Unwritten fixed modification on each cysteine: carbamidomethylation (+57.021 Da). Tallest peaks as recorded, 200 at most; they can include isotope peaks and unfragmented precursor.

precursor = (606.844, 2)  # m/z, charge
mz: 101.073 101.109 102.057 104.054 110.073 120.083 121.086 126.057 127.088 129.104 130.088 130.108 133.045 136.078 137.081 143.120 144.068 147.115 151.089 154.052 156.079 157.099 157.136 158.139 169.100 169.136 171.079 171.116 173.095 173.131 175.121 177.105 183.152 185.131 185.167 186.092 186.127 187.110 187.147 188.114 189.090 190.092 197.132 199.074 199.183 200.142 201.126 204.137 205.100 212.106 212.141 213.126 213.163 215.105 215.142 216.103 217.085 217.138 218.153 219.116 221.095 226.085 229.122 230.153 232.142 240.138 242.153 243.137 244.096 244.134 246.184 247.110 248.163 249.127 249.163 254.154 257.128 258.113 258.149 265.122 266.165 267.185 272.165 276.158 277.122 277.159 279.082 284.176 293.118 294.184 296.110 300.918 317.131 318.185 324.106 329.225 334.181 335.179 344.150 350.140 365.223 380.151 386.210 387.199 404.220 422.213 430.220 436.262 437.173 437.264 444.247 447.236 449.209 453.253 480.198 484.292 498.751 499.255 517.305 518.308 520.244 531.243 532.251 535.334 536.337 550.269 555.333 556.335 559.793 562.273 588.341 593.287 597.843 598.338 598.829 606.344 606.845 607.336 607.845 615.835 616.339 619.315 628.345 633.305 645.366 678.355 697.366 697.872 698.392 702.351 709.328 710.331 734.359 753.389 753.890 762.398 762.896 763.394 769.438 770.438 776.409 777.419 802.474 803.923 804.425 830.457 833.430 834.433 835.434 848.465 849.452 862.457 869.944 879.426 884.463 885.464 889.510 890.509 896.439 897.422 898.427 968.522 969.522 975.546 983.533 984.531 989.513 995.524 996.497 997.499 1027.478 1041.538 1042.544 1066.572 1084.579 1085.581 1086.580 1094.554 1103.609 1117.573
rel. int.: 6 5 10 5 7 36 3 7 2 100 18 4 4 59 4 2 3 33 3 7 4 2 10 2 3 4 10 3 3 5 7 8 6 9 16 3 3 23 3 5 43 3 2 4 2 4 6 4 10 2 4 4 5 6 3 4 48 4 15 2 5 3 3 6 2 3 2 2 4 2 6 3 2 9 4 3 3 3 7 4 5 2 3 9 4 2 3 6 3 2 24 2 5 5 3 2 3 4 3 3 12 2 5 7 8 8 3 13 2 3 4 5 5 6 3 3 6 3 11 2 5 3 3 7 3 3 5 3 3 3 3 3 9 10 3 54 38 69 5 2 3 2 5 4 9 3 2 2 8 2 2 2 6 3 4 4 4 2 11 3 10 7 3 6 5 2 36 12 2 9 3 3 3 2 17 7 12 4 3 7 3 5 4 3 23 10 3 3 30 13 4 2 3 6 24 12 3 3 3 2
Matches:
1) KTVDAYVAFAK (very strong, 99%)
Mods: none
Bonds covered: 10 of 10
Source protein: Glycoside hydrolase family 1 protein (RAK27_00820, A0AAW9JNN0)
Taxon: Carnobacterium maltaromaticum
Residues the ladder does not order: none
Peak labels:
mz,ion
101.11,a_1
120.08,immonium F
121.09,immonium F+i
129.10,y_1-H2O
130.09,y_1-NH3
130.11,y_1-H2O+i
136.08,immonium Y
137.08,immonium Y+i
147.12,y_1
200.14,y_2-H2O
201.13,y_2-NH3
212.14,b_2-H2O
213.13,b_2-NH3
218.15,y_2
230.15,b_2
258.15,b_5^2
318.19,int(VAF)
329.23,b_3
334.18,int(AYV)
350.14,int(DAY)
365.22,y_3
436.26,y_4
437.26,y_4+i
444.25,b_4
449.21,int(VDAY)
535.33,y_5
536.34,y_5+i
597.84,p-H2O^2
606.85,p^2
678.36,b_6
698.39,y_6
769.44,y_7
770.44,y_7+i
830.46,b_8-H2O
848.47,b_8
884.46,y_8
885.46,y_8+i
983.53,y_9
984.53,y_9+i
995.52,b_9
1066.57,b_10
1084.58,y_10
1085.58,y_10+i
1086.58,y_10+2i

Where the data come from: The sample: material: bacterial cells; medium: meat simulation medium; time: exponential growth phase. Proteins were digested with trypsin. Run on Q Exactive HF-X, fragmented with HCD.